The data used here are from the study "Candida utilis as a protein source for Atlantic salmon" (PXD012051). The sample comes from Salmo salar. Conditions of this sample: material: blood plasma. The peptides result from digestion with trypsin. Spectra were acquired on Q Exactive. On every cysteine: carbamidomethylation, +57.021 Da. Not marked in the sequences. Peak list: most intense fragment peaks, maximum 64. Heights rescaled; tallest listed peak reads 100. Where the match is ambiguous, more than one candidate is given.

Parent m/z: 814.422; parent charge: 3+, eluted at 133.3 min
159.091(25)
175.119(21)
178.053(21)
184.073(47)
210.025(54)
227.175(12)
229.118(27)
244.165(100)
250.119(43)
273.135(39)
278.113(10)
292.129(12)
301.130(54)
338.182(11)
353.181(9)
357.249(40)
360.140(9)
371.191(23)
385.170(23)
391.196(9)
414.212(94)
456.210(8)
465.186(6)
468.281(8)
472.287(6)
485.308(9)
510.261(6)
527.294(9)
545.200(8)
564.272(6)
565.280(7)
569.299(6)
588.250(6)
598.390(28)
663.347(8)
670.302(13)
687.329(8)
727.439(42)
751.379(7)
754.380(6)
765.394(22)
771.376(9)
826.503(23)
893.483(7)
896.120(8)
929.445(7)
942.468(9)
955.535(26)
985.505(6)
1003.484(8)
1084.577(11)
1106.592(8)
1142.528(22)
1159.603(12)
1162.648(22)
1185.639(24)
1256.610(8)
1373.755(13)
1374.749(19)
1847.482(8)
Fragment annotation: 175.12 (y1); 955.54 (y8)
Putative peptide: NDEIEVQTISEVQPIRVM(ox)PAR as its M+1 isotope
Chance of being right: 0.40
Could also be: NDEIEVQTISEVQ(deam)PIRVM(ox)PAR (confidence 0.15); TSTGNFLHVGVDSNELKIGDPIK (confidence 0.15); something unlisted (confidence 0.30)
Measured neutral mass: 2440.244 Da (M+1 peak)